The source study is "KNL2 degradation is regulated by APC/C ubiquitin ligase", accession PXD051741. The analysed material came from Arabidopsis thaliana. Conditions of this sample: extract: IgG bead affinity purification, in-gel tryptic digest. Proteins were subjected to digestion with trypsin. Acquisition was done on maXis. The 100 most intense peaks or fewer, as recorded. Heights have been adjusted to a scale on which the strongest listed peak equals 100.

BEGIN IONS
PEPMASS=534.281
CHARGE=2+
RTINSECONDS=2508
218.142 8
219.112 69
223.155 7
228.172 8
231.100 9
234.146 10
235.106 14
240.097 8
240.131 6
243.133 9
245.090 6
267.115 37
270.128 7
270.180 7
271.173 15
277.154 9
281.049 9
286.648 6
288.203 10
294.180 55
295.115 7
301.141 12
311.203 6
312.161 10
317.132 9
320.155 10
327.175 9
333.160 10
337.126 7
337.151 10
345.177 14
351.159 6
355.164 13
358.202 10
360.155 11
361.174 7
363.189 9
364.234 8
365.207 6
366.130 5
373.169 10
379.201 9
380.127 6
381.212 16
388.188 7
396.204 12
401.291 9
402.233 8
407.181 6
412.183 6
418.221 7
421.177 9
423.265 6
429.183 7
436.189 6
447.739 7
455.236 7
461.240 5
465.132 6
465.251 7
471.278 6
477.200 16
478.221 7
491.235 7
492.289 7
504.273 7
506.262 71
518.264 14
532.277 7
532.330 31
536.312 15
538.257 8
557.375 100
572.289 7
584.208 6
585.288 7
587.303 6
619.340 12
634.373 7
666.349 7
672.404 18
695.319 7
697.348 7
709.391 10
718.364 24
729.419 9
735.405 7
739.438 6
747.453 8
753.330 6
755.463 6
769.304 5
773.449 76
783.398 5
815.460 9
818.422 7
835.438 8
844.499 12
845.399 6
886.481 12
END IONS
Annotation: y2 (288.20) | y3 (401.29) | y5 (557.38) | y6 (672.40) | y7 (773.45) | b2 (295.12) | y2-17 (271.17) | y8-18 (886.48) | a2 (267.12) | int(GVL) (270.18) | int(TDGV) (373.17)
Sequence: YMTDGVLLR
How sure: confident
Other contenders: none found
Modifications: none; Molecular formula: C47H78N12O14S; Share of listed intensity explained: 24%; Bond coverage: 5 of 8; Measured neutral mass: 1066.547 Da